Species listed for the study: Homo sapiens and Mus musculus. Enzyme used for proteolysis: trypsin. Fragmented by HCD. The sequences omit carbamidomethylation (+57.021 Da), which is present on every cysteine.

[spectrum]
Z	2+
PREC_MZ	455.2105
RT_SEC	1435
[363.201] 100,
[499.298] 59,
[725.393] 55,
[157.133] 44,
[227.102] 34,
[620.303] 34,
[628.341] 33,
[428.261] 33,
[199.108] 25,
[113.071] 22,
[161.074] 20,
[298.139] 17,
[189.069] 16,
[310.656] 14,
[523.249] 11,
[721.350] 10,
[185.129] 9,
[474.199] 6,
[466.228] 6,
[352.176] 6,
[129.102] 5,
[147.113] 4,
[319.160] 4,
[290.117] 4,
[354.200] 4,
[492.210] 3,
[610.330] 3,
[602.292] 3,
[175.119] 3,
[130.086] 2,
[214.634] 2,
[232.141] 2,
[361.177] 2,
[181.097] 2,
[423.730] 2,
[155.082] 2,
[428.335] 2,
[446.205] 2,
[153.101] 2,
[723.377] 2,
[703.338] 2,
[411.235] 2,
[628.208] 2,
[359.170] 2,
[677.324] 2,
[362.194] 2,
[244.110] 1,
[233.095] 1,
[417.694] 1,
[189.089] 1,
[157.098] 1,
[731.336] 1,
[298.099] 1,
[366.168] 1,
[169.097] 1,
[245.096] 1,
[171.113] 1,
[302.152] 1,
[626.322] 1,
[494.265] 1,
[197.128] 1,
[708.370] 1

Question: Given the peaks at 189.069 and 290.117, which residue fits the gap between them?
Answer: The spacing comes out at 101.048. That corresponds to threonine (T), residue mass 101.048.

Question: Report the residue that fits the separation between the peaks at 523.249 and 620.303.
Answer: The match is proline (P): gap 97.054, residue mass 97.053.

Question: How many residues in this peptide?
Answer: 9 amino acid residues.

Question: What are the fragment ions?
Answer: 147.11: y1 +K, 319.16: y3 +GD, 466.23: y4 +F, 523.25: y5 +G, 620.30: y6 +P, 310.66: y6^2+, 721.35: y7 +T, 361.18: y7^2+, 189.07: b2 +GM, 290.12: b3 +T, 129.10: y1-H2O, 130.09: y1-NH3, 602.29: y6-H2O, 703.34: y7-H2O, 352.18: y7-H2O^2+, 417.69: y8-H2O^2+, 161.07: a2, 446.21: parent-H2O^2+, 302.15: internal-PGF, 359.17: internal-PGFG, 474.20: internal-PGFGD

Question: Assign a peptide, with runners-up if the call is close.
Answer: {"GMTPGFGDK": "high"}

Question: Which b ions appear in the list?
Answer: b2 and b3.

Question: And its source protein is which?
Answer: Glutamate dehydrogenase 1, mitochondrial (GLUD1, P00367, Homo sapiens), residues 294 to 302 (shared; other genes: 1).

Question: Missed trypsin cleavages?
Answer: No missed sites.

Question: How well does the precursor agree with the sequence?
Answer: Calculation gives m/z 455.2104, hence an error of +0.3 ppm.